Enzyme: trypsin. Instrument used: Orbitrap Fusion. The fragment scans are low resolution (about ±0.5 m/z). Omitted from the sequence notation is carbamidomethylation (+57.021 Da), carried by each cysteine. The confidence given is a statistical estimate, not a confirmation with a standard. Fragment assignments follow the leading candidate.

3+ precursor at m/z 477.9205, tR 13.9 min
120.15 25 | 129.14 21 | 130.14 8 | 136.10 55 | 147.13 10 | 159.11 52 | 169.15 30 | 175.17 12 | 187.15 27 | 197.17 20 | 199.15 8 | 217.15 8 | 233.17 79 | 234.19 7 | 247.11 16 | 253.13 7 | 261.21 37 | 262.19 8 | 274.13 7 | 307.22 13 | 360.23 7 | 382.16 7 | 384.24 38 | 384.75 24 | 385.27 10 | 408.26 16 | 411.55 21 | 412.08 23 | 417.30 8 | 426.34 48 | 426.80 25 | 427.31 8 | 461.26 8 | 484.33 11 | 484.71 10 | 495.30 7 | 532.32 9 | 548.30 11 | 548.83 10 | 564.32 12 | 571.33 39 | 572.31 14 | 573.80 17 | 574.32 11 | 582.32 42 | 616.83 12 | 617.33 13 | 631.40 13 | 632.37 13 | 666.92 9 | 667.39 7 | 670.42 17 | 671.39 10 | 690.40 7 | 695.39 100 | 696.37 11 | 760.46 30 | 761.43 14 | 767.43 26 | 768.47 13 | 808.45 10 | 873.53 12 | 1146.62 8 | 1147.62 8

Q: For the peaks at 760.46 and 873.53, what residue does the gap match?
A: The residue mass of leucine or isoleucine (L/I) is 113.08, which matches the gap of 113.07.

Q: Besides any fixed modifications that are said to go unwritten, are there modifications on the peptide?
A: Negative.

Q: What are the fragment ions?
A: y1 +R 175.17, y3 +NK 417.30, y4 +D 532.32, y5 +V 631.40, y6 +E 760.46, y7 +I 873.53, y10 +GDT 1146.62, y10++ 573.80, y12++ +SV 666.92, b2 +VS 187.15, b2-H2O 169.15, a2 159.11, y6 M+1 761.43

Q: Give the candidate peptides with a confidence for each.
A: VSVGDTIEVDNKR [0.99]

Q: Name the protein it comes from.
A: Peptidyl-prolyl cis-trans isomerase (Nmar_1730, A9A2U9), residues 108 to 120.